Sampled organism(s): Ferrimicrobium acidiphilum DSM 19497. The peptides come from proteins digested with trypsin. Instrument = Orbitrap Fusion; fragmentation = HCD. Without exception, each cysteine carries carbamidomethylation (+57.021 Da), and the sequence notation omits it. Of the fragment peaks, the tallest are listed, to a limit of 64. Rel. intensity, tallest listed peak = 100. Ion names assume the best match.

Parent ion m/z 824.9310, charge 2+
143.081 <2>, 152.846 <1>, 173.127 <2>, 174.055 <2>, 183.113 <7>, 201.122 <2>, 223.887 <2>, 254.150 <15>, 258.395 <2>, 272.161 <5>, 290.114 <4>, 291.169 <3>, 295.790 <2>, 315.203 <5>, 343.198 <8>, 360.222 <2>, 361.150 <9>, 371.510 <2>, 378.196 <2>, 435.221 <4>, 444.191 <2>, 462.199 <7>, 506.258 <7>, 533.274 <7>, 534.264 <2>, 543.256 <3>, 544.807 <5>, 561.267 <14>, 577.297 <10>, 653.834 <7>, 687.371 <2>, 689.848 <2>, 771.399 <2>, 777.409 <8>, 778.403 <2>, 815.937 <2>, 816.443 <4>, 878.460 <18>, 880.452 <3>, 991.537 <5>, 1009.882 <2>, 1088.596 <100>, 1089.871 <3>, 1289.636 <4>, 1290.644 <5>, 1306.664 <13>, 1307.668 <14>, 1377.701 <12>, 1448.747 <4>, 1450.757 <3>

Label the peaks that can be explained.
{"143.081": "int. AA", "173.127": "a2", "183.113": "b2-H2O", "201.122": "b2", "254.150": "b3-H2O", "272.161": "b3", "290.114": "int. AW(+31.99)", "291.169": "y3", "315.203": "a4", "343.198": "b4", "361.150": "int. AAW(+31.99)", "378.196": "y4", "435.221": "y5", "462.199": "int. TAAW(+31.99)", "506.258": "y6", "533.274": "a5", "543.256": "b5-H2O", "544.807": "y12++", "561.267": "b5", "577.297": "y7", "653.834": "y13++", "771.399": "b7", "777.409": "y9", "815.937": "parent-H2O++", "816.443": "parent-H2O++ isotope", "878.460": "y10", "991.537": "y11", "1088.596": "y12", "1289.636": "y13-NH3", "1290.644": "y13-NH3 isotope", "1306.664": "y13", "1307.668": "y13 isotope", "1377.701": "y14", "1448.747": "y15"}

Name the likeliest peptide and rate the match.
VTAAW(+31.99)PITSIAAGSSGK [90%]

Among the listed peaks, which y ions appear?
y3, y4, y5, y6, y7, y9, y10, y11, y12, y13, y14 and y15.

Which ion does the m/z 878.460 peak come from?
m/z 878.460 is y10: the last 10 residues (TSIAAGSSGK), charge 1+.

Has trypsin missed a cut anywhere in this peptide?
None were missed.